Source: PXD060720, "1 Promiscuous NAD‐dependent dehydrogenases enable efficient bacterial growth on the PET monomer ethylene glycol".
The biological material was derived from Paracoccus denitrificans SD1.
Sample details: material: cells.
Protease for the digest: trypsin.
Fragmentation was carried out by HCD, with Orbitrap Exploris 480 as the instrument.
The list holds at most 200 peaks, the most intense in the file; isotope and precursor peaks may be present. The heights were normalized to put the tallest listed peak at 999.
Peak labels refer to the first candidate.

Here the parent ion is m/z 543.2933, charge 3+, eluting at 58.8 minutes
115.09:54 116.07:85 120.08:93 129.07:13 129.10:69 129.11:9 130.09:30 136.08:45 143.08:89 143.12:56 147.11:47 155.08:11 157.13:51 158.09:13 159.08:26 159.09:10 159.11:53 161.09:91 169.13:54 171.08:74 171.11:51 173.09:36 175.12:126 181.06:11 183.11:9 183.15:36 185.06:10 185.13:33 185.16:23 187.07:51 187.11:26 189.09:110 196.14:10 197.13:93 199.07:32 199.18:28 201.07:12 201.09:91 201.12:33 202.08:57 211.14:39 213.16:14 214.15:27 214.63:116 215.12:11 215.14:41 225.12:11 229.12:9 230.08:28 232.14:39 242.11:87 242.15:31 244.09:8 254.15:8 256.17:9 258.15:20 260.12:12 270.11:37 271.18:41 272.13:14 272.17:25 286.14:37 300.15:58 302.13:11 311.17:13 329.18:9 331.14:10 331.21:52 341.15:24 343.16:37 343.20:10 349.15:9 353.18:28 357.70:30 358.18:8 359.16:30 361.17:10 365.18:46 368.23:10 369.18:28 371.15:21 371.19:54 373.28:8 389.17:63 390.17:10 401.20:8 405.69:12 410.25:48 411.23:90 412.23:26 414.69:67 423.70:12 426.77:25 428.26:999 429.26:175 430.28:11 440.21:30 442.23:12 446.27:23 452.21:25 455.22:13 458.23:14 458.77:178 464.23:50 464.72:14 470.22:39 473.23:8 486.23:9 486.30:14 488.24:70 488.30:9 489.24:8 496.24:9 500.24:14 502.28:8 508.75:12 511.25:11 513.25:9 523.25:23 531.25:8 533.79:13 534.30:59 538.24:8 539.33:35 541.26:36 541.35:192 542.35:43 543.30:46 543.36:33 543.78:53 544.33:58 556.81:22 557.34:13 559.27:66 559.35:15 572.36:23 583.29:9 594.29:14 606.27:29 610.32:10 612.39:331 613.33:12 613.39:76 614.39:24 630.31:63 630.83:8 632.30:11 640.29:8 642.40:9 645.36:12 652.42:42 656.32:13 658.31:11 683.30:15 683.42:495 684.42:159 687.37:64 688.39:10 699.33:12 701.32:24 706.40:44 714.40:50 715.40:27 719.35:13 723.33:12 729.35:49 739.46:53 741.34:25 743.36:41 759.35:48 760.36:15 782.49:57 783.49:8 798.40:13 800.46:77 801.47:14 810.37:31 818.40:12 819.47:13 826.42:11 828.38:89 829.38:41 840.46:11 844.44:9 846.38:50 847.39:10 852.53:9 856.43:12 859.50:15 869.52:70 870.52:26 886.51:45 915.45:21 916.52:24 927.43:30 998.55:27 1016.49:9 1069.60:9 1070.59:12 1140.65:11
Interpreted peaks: internal AA-CO (115.09) | internal AA (143.08) | internal VA-CO (143.12) | internal TA-H2O (155.08) | internal AI-CO (157.13) | y1-NH3 (158.09) | internal SV-CO (159.11) | a2 (161.09) | internal PV-CO (169.13) | b2-H2O (171.08) | internal VA (171.11) | internal TA (173.09) | y1 (175.12) | internal IP-CO (183.15) | internal AI (185.13) | internal SV (187.11) | b2 (189.09) | internal PV (197.13) | internal AE (201.09) | internal EV-CO (201.12) | internal IP (211.14) | y4(2+) (214.63) | y2-NH3 (215.12) | y4(2+) iso1 (215.14) | internal EV (229.12) | y2 (232.14) | b3-H2O (242.11) | internal VAA (242.15) | internal PVG (254.15) | internal AAI (256.17) | internal SVA (258.15) | b3 (260.12) | y5(2+) (271.18) | internal AAE (272.13) | internal AEV (300.15) | internal TAE (302.13) | internal SVAA (329.18) | y3 (331.21) | a4 (361.17) | b4-H2O (371.15) | internal AEVA (371.19) | b4 (389.17) | b4 iso1 (390.17) | internal TAEV (401.20) | y4-H2O (410.25) | y4-NH3 (411.23) | y4 (428.26) | y4 iso1 (429.26) | b5-H2O (470.22) | b5 (488.24) | b5 iso1 (489.24) | b6-H2O (541.26) | y5 (541.35) | y5 iso1 (542.35) | precursor(3+) (543.30) | b6 (559.27) | y6 (612.39) | y6 iso1 (613.39) | b7 (630.31) | y7 (683.42) | y7 iso1 (684.42) | b8-H2O (741.34) | b8 (759.35) | b8 iso1 (760.36) | y8 (782.49) | y8 iso1 (783.49) | b9-H2O (828.38) | b9-H2O iso1 (829.38) | b9 (846.38) | b9 iso1 (847.39) | y9 (869.52) | y9 iso1 (870.52) | b10-H2O (927.43) | b11 (1016.49) | y11 (1069.60) | y12 (1140.65)
Matches:
1. STAEVAAESVAAIPVGR | 99%
Theoretical neutral mass: 1626.8577 Da
Error: +0.2 ppm
Share of listed intensity explained: 63%
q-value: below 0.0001
Protein's organism: Paracoccus denitrificans
Stretches of unproven order: S1-T2
Likely also present: DAVLDAAAALR/2 at m/z 543.30, with b2 (187.07) | b3 (286.14) | y4 (430.28) | y7 (687.37) | b9 (798.40) | y8 (800.46)